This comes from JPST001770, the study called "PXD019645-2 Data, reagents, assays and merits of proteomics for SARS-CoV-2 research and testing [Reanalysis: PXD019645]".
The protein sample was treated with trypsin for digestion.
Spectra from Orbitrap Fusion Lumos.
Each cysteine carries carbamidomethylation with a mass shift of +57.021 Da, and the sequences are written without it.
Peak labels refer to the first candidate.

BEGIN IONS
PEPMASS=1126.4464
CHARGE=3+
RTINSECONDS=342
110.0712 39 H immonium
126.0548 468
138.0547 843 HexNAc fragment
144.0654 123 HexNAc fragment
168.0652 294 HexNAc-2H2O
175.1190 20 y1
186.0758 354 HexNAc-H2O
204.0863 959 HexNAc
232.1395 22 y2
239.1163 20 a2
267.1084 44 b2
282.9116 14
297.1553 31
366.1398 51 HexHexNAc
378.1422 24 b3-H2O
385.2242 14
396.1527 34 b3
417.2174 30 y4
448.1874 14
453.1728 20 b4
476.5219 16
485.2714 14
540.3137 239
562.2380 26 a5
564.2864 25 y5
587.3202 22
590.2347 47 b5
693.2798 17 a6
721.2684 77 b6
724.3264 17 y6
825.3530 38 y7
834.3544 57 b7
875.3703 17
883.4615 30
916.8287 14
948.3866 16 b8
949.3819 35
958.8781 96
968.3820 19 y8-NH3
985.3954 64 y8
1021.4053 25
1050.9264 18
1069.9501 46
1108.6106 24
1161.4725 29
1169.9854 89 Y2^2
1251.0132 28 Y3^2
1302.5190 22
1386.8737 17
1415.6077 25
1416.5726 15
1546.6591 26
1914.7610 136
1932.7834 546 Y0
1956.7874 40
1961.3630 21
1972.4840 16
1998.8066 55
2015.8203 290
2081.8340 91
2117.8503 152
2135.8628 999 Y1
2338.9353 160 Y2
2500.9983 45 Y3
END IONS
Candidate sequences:
- HEEGHMLNCTCFGQGR with an N-glycan of about 1445 Da, composition not settled (prob. 90%)
Neutral mass: 3376.317 Da